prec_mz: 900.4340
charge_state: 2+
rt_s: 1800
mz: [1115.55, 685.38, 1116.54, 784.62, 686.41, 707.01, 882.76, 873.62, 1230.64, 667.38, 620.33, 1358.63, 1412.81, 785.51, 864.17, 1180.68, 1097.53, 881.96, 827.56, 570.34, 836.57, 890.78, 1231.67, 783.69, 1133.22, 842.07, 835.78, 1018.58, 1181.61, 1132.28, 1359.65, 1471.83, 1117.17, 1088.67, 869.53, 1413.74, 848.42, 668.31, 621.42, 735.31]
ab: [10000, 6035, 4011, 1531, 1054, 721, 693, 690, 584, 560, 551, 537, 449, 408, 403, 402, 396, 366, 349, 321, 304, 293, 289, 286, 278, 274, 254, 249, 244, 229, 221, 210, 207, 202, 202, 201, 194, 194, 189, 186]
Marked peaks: 620.33 (y5); 735.31 (y6 +D); 1018.58 (y8 +PW); 1115.55 (y9 +P); 1230.64 (y10 +D); 1358.63 (y12 +GA); 1471.83 (y13 +L); 570.34 (b6); 685.38 (b7 +D); 1180.68 (b11); 1097.53 (y9-18); 667.38 (b7-18); 621.42 (y5 isotope); 686.41 (b7 isotope); 1116.54 (y9 isotope); 1181.61 (b11 isotope); 1231.67 (y10 isotope); 1359.65 (y12 isotope)
Best hit: AKELGADPPWDC[Carbamidomethyl]ELAK 99%
Modifications: carbamidomethylation on C12
Chemical formula: C79H122N20O26S
Precursor error: -1.4 ppm
Explained intensity: 75%
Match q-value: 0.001
Protein: Putative isocitrate lyase subunit B (aceAb, O07717)
Species: Mycobacterium tuberculosis
Residues whose order the peaks leave open: A1-E3, G5-A6, P9-W10, C12-K16

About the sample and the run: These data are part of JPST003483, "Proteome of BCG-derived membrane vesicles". The sample was prepared from Mycobacterium tuberculosis variant bovis BCG. Recorded for this sample: strain: BCG; material: membrane vesicles; extract: SDS-PAGE in-gel tryptic digest. The protein sample was treated with trypsin for digestion. These spectra were measured on LTQ Orbitrap Velos Pro. Expect fragment mass errors of up to 0.5 m/z.